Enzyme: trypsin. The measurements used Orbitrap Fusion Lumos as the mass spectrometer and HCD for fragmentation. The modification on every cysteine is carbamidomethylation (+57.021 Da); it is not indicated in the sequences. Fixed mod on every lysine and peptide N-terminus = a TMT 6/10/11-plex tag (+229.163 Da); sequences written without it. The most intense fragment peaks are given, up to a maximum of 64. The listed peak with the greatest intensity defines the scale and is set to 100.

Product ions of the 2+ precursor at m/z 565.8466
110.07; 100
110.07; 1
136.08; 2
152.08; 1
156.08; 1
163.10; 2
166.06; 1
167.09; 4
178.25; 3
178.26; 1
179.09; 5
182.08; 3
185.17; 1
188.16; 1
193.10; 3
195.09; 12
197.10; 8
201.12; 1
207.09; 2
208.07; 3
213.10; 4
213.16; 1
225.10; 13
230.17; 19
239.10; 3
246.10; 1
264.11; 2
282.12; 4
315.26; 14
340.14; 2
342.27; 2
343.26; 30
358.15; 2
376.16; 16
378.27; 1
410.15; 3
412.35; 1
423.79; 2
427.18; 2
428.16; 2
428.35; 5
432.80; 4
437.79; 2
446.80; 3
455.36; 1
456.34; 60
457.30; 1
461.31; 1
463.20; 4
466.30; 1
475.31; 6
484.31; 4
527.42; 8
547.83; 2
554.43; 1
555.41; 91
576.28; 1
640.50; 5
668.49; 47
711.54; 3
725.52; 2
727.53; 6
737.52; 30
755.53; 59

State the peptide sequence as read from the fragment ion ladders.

From precursor m/z 565.8466 and charge 2+, the neutral mass comes to 1129.679 Da.

y ladder, read from the C-terminal end, beginning with water plus a proton (19.018):
y1 182.08: +163.06 = Y
y2 239.10: +57.02 = G
y3 376.16: +137.06 = H
y4 463.20: +87.04 = S
y5 576.28: +113.08 = L/I
Step from the final y ion to the whole peptide (MH+): 554.41 = an unresolved gap

b-ion ladder, read starting at the N-terminus, from a single proton (1.007):
b1 343.26: +342.25 = L/I with the terminal +229.16
b2 456.34: +113.08 = L/I
b3 555.41: +99.07 = V
b4 668.49: +113.08 = L/I
b5 755.53: +87.04 = S
Delta mass, final b ion to full peptide (MH+ minus water): 357.15 = an unresolved gap

The match is the peptide ILVISHGY. Its calculated mass is 1129.670 Da. These steps cannot tell L from I.

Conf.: almost certain, 99%
Assignments: 110.07 = immonium H; 555.41 = b3; 456.34 = b2; 755.53 = b5; 668.49 = b4; 737.52 = b5-H2O; 343.26 = b1; 230.17 = tag ion; 376.16 = y3; 315.26 = a1; 225.10 = int SH; 195.09 = int HG; 197.10 = int SH-CO; 527.42 = a3; 727.53 = a5; 475.31 = b7++; 640.50 = a4; 428.35 = a2; 282.12 = int SHG; 167.09 = int HG-CO; 463.20 = y4; 182.08 = y1; 446.80 = b6++; 239.10 = y2; 207.09 = int SH-H2O; 136.08 = immonium Y; 437.79 = b6-H2O++; 358.15 = y3-H2O; 264.11 = int SHG-H2O; 576.28 = y5; 213.16 = int LV; 185.17 = int LV-CO; 466.30 = b7-H2O++; 201.12 = int IS